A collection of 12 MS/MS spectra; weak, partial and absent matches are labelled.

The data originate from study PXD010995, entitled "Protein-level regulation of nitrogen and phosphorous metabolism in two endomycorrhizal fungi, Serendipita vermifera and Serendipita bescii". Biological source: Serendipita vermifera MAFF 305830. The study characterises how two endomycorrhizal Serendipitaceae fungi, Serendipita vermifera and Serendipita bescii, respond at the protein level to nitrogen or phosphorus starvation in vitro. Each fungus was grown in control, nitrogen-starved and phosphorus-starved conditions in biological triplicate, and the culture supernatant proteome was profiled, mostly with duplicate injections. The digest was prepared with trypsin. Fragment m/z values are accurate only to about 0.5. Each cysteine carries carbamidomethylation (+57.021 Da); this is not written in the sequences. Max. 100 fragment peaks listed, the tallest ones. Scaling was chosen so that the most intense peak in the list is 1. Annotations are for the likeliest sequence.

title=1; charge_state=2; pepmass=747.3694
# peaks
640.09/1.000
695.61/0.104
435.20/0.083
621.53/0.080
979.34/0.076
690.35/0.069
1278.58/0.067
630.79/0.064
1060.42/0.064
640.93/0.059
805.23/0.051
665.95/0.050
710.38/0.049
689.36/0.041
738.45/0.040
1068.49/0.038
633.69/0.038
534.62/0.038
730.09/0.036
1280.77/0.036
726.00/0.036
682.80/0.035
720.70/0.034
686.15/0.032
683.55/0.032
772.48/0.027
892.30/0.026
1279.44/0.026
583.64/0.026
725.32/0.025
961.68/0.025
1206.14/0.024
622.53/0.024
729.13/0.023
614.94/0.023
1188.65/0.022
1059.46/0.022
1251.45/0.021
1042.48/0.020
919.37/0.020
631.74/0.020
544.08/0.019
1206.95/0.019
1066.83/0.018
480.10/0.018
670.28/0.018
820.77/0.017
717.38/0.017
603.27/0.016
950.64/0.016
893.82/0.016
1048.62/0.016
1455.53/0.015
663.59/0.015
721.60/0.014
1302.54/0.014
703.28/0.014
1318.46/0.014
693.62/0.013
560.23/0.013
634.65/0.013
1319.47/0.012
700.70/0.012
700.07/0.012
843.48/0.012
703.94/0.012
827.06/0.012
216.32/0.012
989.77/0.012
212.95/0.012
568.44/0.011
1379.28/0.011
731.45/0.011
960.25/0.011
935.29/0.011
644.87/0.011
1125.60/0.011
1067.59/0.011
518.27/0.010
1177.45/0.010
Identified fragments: y3 (435.20) | y7 (805.23) | y8 (892.30) | y9 (979.34) | y12 (1278.58) | y12²⁺ (640.09) | b7 (689.36) | b11 (1059.46) | b8-NH3 (729.13) | b11-NH3 (1042.48) | b12-H2O (1188.65) | precursor-H2O²⁺ (738.45) | y12 13C (1279.44)
Proposed peptide: TNPDSSSGN[Deamidated]VVFLR [0.95]
Monoisotopic mass: 1492.7158 Da; Intensity explained: 48%; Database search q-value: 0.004; Observed mass: 1492.724 Da

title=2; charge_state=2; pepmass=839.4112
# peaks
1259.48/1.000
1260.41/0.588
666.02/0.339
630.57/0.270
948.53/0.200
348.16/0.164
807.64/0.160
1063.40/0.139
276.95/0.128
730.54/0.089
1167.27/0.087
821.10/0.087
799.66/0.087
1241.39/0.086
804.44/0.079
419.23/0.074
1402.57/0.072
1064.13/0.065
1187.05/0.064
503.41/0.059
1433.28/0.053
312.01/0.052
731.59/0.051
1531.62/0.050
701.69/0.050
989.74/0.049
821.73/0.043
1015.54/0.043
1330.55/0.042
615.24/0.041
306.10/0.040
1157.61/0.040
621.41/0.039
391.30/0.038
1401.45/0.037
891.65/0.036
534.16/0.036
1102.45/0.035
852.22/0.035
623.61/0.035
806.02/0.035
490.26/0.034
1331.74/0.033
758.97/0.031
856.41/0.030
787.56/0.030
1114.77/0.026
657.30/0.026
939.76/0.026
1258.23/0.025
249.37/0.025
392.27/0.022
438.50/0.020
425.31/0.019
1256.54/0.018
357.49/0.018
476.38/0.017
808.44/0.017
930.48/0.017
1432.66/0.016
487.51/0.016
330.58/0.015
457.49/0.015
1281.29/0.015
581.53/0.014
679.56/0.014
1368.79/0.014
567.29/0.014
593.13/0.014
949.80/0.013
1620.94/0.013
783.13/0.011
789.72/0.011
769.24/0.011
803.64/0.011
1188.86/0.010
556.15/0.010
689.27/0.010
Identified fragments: y4 (503.41) | y6 (804.44) | y8 (948.53) | y9 (1063.40) | y11 (1259.48) | y11²⁺ (630.57) | y12 (1330.55) | y12²⁺ (666.02) | y13 (1401.45) | b2 (276.95) | b3 (348.16) | b4 (419.23) | b6 (615.24) | b7 (730.54) | b13 (1432.66) | b14 (1531.62) | y11-H2O (1241.39) | b9-H2O (856.41) | b11-H2O (1157.61) | a4 (391.30) | b7 13C (731.59) | y11 13C (1260.41) | y12 13C (1331.74)
Proposed peptide: LYAAPVDGSDWQQ[Deamidated]VK [0.55]; or LYAAPVDGSDWQ[Deamidated]QVK [0.40]
Observed mass: 1676.808 Da

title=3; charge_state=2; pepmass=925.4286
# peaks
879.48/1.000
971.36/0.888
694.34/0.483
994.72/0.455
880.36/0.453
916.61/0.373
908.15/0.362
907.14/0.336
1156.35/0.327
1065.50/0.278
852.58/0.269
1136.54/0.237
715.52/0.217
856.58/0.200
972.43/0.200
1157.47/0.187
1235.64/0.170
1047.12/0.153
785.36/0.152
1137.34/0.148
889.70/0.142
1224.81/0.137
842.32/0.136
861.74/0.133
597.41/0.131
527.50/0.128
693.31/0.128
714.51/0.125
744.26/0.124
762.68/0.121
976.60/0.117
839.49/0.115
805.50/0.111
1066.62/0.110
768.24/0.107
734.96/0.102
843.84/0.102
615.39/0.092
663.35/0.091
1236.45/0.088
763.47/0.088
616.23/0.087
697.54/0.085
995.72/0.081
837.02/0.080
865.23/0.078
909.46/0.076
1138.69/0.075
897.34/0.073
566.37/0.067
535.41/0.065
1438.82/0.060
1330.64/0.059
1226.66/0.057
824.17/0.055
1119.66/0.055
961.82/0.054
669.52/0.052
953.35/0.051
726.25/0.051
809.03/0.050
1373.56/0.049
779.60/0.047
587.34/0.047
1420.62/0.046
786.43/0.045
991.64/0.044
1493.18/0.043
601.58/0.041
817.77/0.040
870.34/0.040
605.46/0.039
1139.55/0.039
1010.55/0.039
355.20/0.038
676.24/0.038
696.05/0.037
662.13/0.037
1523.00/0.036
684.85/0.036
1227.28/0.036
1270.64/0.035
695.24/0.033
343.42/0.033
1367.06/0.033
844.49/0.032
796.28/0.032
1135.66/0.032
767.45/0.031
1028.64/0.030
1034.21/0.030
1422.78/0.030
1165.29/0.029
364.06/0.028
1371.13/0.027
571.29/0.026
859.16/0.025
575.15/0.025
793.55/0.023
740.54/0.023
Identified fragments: y5 (597.41) | y6 (694.34) | y8 (879.48) | y10 (1065.50) | y11 (1136.54) | y12 (1235.64) | b3 (364.06) | b5 (615.39) | b7 (785.36) | b9 (971.36) | b11 (1156.35) | b16²⁺ (852.58) | y14-H2O²⁺ (734.96) | b7-H2O (767.45) | b7-NH3 (768.24) | b9-H2O (953.35) | b14-NH3 (1420.62) | a5 (587.34) | precursor-H2O²⁺ (916.61) | y6 13C (695.24) | b7 13C (786.43) | y8 13C (880.36) | b9 13C (972.43) | y10 13C (1066.62) | y11 13C (1137.34) | b11 13C (1157.47) | y12 13C (1236.45)
Proposed peptide: AYENHVAAN[Deamidated]GQPPSHEK [0.99]
Monoisotopic mass: 1848.8391 Da; Intensity explained: 51%; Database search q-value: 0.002; Observed mass: 1848.843 Da

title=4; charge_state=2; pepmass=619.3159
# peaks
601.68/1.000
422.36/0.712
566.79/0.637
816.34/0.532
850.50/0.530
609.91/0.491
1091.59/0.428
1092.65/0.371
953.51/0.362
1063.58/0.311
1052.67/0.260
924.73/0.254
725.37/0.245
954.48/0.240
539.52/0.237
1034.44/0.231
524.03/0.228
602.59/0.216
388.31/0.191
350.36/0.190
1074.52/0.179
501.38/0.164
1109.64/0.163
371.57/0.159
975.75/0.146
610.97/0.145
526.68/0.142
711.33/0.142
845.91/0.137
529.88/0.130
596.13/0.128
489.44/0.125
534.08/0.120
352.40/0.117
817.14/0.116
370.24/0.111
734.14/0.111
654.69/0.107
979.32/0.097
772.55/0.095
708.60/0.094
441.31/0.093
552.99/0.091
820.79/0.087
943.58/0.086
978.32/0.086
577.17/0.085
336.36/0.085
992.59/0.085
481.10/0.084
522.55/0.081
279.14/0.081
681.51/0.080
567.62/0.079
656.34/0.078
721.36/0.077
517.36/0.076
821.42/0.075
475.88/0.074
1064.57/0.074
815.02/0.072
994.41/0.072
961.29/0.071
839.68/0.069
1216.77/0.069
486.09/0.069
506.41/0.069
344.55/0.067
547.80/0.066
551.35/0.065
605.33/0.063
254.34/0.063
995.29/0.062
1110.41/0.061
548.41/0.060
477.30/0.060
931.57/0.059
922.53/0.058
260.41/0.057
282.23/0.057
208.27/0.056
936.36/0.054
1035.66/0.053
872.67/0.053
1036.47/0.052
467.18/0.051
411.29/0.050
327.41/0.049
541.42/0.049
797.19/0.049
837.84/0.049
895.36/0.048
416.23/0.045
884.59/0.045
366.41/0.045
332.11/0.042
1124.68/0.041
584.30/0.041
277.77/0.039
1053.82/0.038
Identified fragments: y2 (260.41) | y3 (388.31) | y5²⁺ (352.40) | y6 (816.34) | y7 (953.51) | y8 (1052.67) | b4 (422.36) | b6 (721.36) | b7 (850.50) | b8 (978.32) | b9 (1091.59) | y3-H2O (370.24) | b9-NH3 (1074.52) | precursor-H2O²⁺ (609.91) | y7 13C (954.48) | y8 13C (1053.82) | b9 13C (1092.65)
Proposed peptide: GQVDLWEQIK with a sodium ion in place of a proton (+21.982 Da) (unlocalised) [0.90]
Observed mass: 1236.617 Da

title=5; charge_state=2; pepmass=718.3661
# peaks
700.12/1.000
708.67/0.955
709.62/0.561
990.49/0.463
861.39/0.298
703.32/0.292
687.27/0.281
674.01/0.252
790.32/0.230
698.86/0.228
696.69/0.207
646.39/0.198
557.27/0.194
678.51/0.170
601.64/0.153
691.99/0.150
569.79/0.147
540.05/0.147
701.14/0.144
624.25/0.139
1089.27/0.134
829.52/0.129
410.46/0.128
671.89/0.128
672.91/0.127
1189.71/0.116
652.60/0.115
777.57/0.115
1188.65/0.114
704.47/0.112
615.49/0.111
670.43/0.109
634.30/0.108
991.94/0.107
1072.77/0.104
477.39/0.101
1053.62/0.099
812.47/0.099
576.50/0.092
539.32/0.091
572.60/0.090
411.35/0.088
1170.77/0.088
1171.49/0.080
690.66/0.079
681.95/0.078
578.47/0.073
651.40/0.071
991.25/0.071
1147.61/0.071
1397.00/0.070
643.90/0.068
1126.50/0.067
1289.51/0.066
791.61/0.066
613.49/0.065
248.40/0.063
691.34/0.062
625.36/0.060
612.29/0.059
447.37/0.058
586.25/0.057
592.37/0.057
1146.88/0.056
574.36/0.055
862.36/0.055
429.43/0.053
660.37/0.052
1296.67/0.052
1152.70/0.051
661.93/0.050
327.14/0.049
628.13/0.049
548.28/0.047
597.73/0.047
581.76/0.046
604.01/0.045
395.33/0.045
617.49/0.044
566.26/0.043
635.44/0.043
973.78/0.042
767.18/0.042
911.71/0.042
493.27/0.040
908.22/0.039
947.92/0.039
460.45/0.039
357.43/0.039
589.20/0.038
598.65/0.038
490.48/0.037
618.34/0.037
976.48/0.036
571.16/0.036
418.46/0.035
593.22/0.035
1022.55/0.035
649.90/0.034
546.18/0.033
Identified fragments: y5 (589.20) | y6 (703.32) | y7 (790.32) | y8 (861.39) | y9 (990.49) | y12²⁺ (624.25) | b7 (646.39) | b10 (976.48) | b12 (1188.65) | b13 (1289.51) | b6-H2O (557.27) | b7-H2O (628.13) | b12-NH3 (1171.49) | b11 or y10 (1089.27) | y6 13C (704.47) | y8 13C (862.36)
Proposed peptide: STTGVQ[Deamidated]ASNELVTK [0.95]
Monoisotopic mass: 1434.7202 Da; Intensity explained: 21%; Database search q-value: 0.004; Observed mass: 1434.718 Da

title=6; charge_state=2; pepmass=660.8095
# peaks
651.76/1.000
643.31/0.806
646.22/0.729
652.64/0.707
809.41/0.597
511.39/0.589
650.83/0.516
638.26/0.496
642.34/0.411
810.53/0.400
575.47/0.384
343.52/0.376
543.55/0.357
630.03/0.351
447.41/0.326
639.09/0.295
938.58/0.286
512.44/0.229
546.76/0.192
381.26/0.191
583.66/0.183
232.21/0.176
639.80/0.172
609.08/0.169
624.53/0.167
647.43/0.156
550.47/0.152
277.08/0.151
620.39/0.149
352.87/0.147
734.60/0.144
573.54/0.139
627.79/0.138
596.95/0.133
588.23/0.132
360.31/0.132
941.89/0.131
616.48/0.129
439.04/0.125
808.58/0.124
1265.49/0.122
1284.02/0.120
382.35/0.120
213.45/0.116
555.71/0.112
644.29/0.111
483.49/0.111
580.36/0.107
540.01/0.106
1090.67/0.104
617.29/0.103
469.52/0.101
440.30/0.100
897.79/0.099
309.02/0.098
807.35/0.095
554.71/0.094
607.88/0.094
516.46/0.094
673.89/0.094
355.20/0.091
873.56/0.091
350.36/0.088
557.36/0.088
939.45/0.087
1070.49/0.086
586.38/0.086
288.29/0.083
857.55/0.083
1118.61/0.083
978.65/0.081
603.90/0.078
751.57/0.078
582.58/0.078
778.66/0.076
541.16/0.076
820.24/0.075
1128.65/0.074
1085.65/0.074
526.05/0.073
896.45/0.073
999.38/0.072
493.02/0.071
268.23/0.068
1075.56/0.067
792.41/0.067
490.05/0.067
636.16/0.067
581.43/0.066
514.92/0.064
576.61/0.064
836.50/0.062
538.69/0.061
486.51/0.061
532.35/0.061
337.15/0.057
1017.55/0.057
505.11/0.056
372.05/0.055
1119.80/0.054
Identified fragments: y2 (232.21) | y3 (360.31) | y4 (447.41) | y5 (575.47) | y5²⁺ (288.29) | y6 (646.22) | y7 (809.41) | y8 (938.58) | y9 (1085.65) | y9²⁺ (543.55) | b4 (511.39) | b7 (873.56) | y5-H2O (557.36) | y7-NH3 (792.41) | b9-H2O (1070.49) | b10-NH3 (1128.65) | a4 (483.49) | precursor-H2O²⁺ (651.76) | b4 13C (512.44) | y5 13C (576.61) | y7 13C (810.53) | y8 13C (939.45)
Proposed peptide: YAFEYAQSQGR isolated at M+1 [0.99]
Monoisotopic mass: 1318.5942 Da; Intensity explained: 35%; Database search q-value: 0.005; Observed mass: 1319.604 Da (M+1 peak)

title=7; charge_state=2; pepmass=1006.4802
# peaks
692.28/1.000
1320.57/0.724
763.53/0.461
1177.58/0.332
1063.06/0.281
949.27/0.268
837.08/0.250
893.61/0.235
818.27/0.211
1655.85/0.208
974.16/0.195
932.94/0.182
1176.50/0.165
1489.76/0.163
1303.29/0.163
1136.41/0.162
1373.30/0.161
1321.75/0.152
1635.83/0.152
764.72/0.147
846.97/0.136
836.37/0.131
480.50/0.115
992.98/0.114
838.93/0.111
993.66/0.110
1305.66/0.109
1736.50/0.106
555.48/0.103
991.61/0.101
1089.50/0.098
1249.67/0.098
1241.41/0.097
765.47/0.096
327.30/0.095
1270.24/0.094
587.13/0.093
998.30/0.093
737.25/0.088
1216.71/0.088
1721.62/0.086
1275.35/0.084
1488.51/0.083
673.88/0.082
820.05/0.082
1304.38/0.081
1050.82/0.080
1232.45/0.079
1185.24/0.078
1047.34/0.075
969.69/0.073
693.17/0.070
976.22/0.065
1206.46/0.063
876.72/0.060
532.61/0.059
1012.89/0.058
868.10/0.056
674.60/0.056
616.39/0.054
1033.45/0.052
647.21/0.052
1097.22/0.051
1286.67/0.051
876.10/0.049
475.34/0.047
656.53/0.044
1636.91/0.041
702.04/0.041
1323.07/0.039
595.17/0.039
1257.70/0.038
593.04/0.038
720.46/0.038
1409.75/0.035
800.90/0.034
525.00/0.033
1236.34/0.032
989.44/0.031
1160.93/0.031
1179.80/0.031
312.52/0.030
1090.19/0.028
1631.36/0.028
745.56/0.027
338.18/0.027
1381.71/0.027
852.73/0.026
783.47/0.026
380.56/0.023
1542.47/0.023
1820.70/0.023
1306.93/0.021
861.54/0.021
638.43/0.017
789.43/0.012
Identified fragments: y5 (595.17) | y6 (692.28) | y7 (763.53) | y9 (991.61) | y11 (1176.50) | y14 (1489.76) | y16²⁺ (876.10) | b6 (737.25) | b7 (836.37) | b10 (1136.41) | b11 (1249.67) | b12 (1320.57) | y12-H2O (1257.70) | b7-H2O (818.27) | b11-NH3 (1232.45) | b17-NH3 (1820.70) | y6 13C (693.17) | y7 13C (764.72) | b12 13C (1321.75)
Proposed peptide: NFNFN[Deamidated]VVNADLAPDGFTR [0.55]; or NFN[Deamidated]FNVVNADLAPDGFTR [0.35]; or N[Deamidated]FNFNVVNADLAPDGFTR [0.05]
Observed mass: 2010.946 Da

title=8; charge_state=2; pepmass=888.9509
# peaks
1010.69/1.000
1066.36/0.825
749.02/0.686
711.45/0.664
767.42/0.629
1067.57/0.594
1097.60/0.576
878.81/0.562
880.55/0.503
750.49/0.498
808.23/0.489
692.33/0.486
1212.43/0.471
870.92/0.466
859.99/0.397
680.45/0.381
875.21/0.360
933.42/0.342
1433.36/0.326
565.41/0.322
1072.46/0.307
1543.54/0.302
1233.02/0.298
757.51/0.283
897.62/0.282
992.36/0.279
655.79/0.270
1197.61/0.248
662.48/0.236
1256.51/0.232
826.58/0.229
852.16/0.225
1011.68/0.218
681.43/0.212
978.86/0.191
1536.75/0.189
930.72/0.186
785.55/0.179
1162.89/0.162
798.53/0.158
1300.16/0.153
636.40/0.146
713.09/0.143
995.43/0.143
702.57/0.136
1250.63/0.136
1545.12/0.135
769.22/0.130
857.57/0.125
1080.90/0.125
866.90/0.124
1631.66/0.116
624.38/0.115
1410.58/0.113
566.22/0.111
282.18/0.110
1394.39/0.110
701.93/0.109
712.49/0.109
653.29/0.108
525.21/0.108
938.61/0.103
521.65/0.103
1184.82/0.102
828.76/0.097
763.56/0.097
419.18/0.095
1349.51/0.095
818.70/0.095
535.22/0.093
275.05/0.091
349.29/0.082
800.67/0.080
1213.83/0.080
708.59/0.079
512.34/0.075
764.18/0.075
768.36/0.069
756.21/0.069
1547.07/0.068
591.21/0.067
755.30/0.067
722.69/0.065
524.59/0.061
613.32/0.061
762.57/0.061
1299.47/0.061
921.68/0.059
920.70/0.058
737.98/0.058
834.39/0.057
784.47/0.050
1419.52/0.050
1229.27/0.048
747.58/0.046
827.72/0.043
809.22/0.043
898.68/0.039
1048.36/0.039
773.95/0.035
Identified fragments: y3 (349.29) | y5 (565.41) | y6 (680.45) | y7 (767.42) | y10 (1066.36) | y12 (1250.63) | b8 (711.45) | b9 (798.53) | b10 (897.62) | b11 (1010.69) | b12 (1097.60) | y5 13C (566.22) | y6 13C (681.43) | b8 13C (712.49) | y7 13C (768.36) | b10 13C (898.68) | b11 13C (1011.68)
Proposed peptide: AGEVAVLASVLSDSQ[Deamidated]DSK [0.80]; or none of these [0.20]
Observed mass: 1775.887 Da

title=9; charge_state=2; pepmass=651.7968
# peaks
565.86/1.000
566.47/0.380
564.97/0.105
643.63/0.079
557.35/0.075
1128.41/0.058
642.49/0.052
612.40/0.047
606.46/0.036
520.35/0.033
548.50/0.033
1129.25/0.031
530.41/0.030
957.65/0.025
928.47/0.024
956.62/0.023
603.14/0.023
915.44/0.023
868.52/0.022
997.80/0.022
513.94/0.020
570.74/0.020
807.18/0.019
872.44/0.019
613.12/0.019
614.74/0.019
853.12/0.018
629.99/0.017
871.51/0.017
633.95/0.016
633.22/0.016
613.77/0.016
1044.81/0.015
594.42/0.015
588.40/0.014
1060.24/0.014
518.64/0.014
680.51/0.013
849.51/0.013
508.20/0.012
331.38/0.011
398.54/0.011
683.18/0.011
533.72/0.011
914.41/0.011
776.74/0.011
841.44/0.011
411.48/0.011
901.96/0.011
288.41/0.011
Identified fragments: no assignments
Proposed peptide: unassigned
Observed mass: 1301.579 Da

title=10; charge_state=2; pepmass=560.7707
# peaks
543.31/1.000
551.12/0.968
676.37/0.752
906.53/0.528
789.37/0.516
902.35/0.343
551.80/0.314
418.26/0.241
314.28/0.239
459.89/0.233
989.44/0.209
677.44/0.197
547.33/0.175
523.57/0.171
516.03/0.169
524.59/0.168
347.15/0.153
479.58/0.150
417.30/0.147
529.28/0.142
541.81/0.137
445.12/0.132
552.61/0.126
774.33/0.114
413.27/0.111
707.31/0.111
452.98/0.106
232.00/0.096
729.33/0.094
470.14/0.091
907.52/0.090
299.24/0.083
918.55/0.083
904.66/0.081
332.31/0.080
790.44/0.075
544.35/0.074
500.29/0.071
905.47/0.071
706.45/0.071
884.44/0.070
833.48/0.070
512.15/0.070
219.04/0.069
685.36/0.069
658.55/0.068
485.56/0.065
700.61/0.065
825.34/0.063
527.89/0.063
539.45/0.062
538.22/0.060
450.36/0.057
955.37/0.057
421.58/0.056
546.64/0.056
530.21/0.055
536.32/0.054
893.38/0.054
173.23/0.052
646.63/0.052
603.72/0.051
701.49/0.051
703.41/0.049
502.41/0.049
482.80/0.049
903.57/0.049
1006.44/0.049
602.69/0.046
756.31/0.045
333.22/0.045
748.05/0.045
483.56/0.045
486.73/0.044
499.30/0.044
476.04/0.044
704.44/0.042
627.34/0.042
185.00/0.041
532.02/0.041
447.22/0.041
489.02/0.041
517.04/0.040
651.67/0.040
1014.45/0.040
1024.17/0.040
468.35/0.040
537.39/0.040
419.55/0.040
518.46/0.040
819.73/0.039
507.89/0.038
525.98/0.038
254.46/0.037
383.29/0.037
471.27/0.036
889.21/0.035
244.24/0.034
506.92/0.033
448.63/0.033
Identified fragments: y2 (232.00) | y3 (347.15) | y4 (418.26) | y5 (547.33) | y6 (676.37) | y7 (789.37) | y8 (902.35) | y9 (989.44) | b2 (219.04) | b4 (445.12) | b6 (703.41) | b7 (774.33) | y5-H2O (529.28) | y8-H2O (884.44) | b3-H2O (314.28) | b6-H2O (685.36) | b7-H2O (756.31) | a4 (417.30) | precursor-H2O²⁺ (551.80) | y6 13C (677.44) | y7 13C (790.44)
Proposed peptide: MSLIEEAN[Deamidated]GR [0.98]
Monoisotopic mass: 1119.5230 Da; Intensity explained: 36%; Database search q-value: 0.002; Observed mass: 1119.527 Da

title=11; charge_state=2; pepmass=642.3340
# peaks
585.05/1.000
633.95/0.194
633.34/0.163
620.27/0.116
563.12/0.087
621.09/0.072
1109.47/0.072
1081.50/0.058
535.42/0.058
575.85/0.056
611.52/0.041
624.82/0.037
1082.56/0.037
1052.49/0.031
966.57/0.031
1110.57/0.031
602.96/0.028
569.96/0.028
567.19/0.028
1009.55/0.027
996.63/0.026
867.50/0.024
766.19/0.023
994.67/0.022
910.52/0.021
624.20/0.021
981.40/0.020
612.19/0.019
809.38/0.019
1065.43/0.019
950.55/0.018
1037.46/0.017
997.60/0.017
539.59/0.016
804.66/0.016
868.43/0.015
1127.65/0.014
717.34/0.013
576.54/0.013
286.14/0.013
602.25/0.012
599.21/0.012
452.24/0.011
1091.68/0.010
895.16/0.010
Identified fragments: no assignments
Proposed peptide: none found
Observed mass: 1282.653 Da

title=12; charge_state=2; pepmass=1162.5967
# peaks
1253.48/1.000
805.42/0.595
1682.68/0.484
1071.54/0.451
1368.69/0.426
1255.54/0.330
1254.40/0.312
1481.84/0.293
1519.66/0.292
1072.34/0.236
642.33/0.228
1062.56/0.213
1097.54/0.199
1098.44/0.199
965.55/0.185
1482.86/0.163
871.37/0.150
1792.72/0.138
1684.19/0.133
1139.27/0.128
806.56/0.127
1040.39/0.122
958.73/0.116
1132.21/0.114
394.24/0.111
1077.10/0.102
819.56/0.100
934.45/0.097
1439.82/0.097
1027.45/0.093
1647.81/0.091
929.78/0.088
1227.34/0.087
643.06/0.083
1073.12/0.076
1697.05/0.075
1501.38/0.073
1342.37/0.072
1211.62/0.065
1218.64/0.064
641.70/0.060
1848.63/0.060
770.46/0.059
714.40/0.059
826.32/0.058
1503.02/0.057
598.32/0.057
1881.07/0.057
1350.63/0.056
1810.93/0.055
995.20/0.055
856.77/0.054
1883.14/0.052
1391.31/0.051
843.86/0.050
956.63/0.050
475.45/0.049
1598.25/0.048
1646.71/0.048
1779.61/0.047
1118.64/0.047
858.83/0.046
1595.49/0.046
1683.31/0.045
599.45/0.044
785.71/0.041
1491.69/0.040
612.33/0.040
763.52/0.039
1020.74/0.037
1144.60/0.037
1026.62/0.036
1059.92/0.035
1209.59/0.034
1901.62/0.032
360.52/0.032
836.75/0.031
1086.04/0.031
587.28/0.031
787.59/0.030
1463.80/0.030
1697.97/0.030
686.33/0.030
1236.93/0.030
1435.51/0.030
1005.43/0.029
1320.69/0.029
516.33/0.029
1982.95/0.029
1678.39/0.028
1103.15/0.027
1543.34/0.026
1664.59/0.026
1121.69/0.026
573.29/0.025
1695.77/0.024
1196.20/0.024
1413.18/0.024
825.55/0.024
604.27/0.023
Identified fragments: y6 (642.33) | y7 (805.42) | y8 (934.45) | y9 (1097.54) | y11 (1253.48) | y12 (1368.69) | y13 (1481.84) | y15 (1695.77) | y16 (1810.93) | y18²⁺ (1005.43) | y19²⁺ (1062.56) | b9 (956.63) | b10 (1071.54) | b14 (1519.66) | b15 (1682.68) | b17 (1881.07) | b19²⁺ (1040.39) | y12-H2O (1350.63) | y13-H2O (1463.80) | y16-H2O (1792.72) | b6-NH3 (612.33) | b8-H2O (825.55) | b8-NH3 (826.32) | b12-H2O (1209.59) | a14 (1491.69) | y7 13C (806.56) | b10 13C (1072.34) | y11 13C (1254.40) | y13 13C (1482.86)
Proposed peptide: SINKADTLIDGVYQ[Deamidated]YPTTPAR [0.99]
Monoisotopic mass: 2323.1696 Da; Intensity explained: 57%; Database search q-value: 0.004; Observed mass: 2323.179 Da